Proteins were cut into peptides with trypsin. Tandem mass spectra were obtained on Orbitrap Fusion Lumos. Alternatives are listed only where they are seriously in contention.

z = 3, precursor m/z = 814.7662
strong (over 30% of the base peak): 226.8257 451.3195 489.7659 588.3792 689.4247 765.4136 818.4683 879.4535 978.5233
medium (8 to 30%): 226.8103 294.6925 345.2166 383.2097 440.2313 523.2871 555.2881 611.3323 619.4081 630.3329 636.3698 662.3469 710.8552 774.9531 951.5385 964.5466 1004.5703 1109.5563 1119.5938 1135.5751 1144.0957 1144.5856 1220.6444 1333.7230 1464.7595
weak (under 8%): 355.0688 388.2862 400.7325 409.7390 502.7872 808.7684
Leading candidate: [TMTpro]-SMLENVMLTDSVETHK[TMTpro] [confident, 99%]
Chemical formula: C92[13C]14H178N22[15N]4O34S2 | Intensity explained: 63% | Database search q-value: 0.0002 | Observed mass: 2441.277 Da | Residues the ladder does not order: S1-M2, S11-V12
What each peak is:
- y2^2, 294.6925
- y3^2, 345.2166
- y4-H2O^2, 400.7325
- y4^2, 409.7390
- y1, 451.3195
- y6^2, 502.7872
- b2, 523.2871
- y2, 588.3792
- b3, 636.3698
- y3, 689.4247
- b4, 765.4136
- precursor-H2O^3, 808.7684
- y4, 818.4683
- b5, 879.4535
- b6, 978.5233
- y6, 1004.5703
- b7, 1109.5563
- y7, 1119.5938
- y8, 1220.6444
- y9, 1333.7230
- y10, 1464.7595